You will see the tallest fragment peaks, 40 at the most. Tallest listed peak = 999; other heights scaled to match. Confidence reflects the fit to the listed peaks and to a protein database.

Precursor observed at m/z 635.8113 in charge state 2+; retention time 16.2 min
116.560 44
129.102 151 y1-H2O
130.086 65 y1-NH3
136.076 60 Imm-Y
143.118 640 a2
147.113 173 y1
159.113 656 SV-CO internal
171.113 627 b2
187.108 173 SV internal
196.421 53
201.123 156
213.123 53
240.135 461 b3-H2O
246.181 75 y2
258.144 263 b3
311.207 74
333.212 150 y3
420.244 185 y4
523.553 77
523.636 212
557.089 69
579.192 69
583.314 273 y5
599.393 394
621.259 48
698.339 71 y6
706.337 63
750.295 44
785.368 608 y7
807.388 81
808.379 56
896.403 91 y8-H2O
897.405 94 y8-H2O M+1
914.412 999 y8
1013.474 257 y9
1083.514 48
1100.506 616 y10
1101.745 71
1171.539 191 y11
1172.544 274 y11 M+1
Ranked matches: {"VASVESDYSSVK": "99%"}
Modifications: none | Molecular formula: C54H87N13O22 | Calculated monoisotopic mass: 1269.6089 Da | Bonds covered: 11 of 11 | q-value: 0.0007 | From protein: Pilin protein (CD630_35130, Q181B2) | Protein positions: 42-53 | Neutral mass: 1269.608 Da | Residues whose order the peaks leave open: none

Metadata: Sampled organism(s): Clostridioides difficile 630. Sample details: strain: 630Δerm; genotype: wild type; material: cells; medium: brain heart infusion; treatment: none (control, before nisin); time: 0 min; extract: membrane fraction; method: Q Exactive, top10 DDA. Digestion enzyme: trypsin. The spectra were recorded with HCD fragmentation.